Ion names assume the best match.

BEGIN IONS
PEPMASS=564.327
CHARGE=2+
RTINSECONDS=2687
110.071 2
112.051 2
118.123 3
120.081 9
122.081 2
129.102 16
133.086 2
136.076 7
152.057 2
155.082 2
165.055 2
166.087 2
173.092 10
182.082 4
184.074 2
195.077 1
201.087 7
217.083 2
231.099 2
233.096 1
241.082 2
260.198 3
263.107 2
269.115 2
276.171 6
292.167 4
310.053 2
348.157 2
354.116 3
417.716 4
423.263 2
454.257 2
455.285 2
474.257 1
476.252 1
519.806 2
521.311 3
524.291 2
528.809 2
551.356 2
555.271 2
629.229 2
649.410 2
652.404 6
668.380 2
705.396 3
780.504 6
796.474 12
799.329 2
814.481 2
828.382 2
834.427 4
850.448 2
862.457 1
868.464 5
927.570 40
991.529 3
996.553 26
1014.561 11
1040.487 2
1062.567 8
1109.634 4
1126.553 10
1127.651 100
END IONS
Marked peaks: 120.081 (immonium F); 136.076 (immonium Y); 173.092 (a2+); 201.087 (b2+); 260.198 (y2+); 348.157 (b3+); 423.263 (y3+); 455.285 (y7-H2O++); 476.252 (b4+); 519.806 (y8-H2O++); 521.311 (internal KTKY); 528.809 (y8++); 551.356 (y4+); 652.404 (y5+); 705.396 (b6+); 780.504 (y6+); 850.448 (b7-H2O+); 868.464 (b7+); 927.570 (y7+); 996.553 (b8+); 1127.651 (prec+)
What it could be:
- AEFKTKYKL | confident
Mods: none; Intensity explained: 62%; Cleavages seen: 8 of 8; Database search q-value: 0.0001; Organism: Homo sapiens

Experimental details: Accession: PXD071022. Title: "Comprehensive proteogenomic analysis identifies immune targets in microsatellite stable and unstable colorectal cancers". The material is from Homo sapiens. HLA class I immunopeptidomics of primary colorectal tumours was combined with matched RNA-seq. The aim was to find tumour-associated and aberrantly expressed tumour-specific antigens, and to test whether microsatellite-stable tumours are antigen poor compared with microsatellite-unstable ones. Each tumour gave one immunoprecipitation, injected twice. The sample: material: primary tumor tissue (sigmoid colon); clinical group: colon adenocarcinoma; extract: HLA class I peptides (W6/32 immunoprecipitation). The peptides under study were measured in the absence of a protease digestion step. Instrument | Orbitrap Ascend.